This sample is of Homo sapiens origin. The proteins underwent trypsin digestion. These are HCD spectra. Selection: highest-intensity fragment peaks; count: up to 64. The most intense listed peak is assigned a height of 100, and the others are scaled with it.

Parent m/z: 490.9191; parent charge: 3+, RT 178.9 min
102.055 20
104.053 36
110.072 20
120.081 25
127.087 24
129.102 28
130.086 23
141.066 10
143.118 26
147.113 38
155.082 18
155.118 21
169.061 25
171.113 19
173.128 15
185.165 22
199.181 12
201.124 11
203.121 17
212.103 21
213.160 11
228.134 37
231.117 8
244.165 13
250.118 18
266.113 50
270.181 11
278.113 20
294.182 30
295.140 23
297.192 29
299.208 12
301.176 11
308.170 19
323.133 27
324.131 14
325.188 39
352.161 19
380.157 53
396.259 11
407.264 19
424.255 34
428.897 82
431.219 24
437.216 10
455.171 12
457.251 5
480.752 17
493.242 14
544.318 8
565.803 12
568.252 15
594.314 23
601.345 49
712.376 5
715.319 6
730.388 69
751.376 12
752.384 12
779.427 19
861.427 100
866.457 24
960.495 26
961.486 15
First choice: EGPGGLVMEGHLFK (99%)
Monoisotopic mass: 1469.7337 Da
Mass error: +1.2 ppm
Bonds covered: 11 of 13
Source protein: Arf-GAP with coiled-coil, ANK repeat and PH domain-containing protein 1 (ACAP1, Q15027)
Position in protein: 261-274
Order not shown by the fragments: E1-G2, G5-L6
Identified fragments: 147.113 -> y1, 294.182 -> y2, 407.264 -> y3, 544.318 -> y4, 601.345 -> y5, 301.176 -> y5 2+, 730.388 -> y6, 861.427 -> y7, 431.219 -> y7 2+, 960.495 -> y8, 480.752 -> y8 2+, 565.803 -> y10 2+, 594.314 -> y11 2+, 428.897 -> y12 3+, 129.102 -> y1-H2O, 130.086 -> y1-NH3, 712.376 -> y6-H2O, 169.061 -> b2-H2O, 266.113 -> b3-H2O, 323.133 -> b4-H2O, 380.157 -> b5-H2O, 493.242 -> b6-H2O, 102.055 -> a1, 127.087 -> internal-GP-CO, 143.118 -> internal-GL-CO, 155.082 -> internal-GP, 171.113 -> internal-GL, 185.165 -> internal-LV-CO, 203.121 -> internal-VM-CO, 212.103 -> internal-GPG, 213.160 -> internal-LV, 228.134 -> internal-GGL, 231.117 -> internal-VM, 270.181 -> internal-GLV, 308.170 -> internal-GHL, 324.131 -> internal-EGH, 325.188 -> internal-PGGL, 424.255 -> internal-PGGLV, 437.216 -> internal-EGHL, 455.171 -> internal-MEGH, 104.053 -> immonium M, 110.072 -> immonium H, 120.081 -> immonium F